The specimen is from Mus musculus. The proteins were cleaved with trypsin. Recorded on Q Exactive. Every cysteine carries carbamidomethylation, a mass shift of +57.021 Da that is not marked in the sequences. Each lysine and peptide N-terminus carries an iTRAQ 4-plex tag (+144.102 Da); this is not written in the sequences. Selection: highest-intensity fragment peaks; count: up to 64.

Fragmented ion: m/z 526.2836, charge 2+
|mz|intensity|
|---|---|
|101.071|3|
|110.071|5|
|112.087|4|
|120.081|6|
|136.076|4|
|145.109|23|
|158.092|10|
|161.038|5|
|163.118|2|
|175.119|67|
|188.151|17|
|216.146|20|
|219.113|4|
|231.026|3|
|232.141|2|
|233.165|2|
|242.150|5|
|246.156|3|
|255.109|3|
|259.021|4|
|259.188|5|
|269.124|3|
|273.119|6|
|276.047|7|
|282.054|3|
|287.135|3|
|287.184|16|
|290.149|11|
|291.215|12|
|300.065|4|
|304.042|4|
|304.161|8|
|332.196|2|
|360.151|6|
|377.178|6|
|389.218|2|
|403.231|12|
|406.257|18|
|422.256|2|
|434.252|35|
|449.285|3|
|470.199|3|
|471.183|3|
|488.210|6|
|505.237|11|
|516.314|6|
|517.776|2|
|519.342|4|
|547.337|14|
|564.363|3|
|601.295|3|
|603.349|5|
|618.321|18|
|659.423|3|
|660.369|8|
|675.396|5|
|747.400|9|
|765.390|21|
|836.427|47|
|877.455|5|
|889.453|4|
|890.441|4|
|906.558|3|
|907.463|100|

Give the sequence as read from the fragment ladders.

The precursor at m/z 526.2836, charge 2+, has a neutral mass of 1050.553 Da.

y ladder, read from the C-terminal end, beginning with water plus a proton (19.018):
y1 175.119: +156.101 = R
y2 290.149: +115.030 = D
y3 377.178: +87.029 = S
y4 505.237: +128.059 = Q
y5 618.321: +113.084 = L/I
y6 765.390: +147.069 = F
y7 836.427: +71.037 = A
End of the y ladder to MH+: 215.13 = A with the terminal +144.10

b series, read from the N-terminus, starting from a proton (1.007):
b1 216.146: +215.139 = A with the terminal +144.10
b2 287.184: +71.038 = A
b3 434.252: +147.068 = F
b4 547.337: +113.085 = L/I
b5 675.396: +128.059 = Q
b7 877.455: +202.059 = tentatively A + M, or D + S, order unknown
Last b -> MH+ - H2O (whole peptide): 156.09 = R

So the match is AAFLQSDR, and its mass works out to 1050.558 Da. The masses do not tell L from I, so that choice is not read from the ladders.

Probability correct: 99%
Fragment annotation: imm. Q 101.07, imm. R-NH3 112.09, imm. F 120.08, intact tag 145.11, y1-NH3 158.09, y1 175.12, a1 188.15, b1 216.15, internal AF 219.11, internal LQ 242.15, a2 259.19, y2-NH3 273.12, b2 287.18, y2 290.15, internal AFL 332.20, y3-NH3 360.15, y3 377.18, internal FLQ 389.22, a3 406.26, b3 434.25, y4-NH3 488.21, y4 505.24, precursor-NH3++ 517.78, a4 519.34, b4 547.34, y5-NH3 601.30, y5 618.32, b5 675.40, y6 765.39, y7 836.43, b7 877.46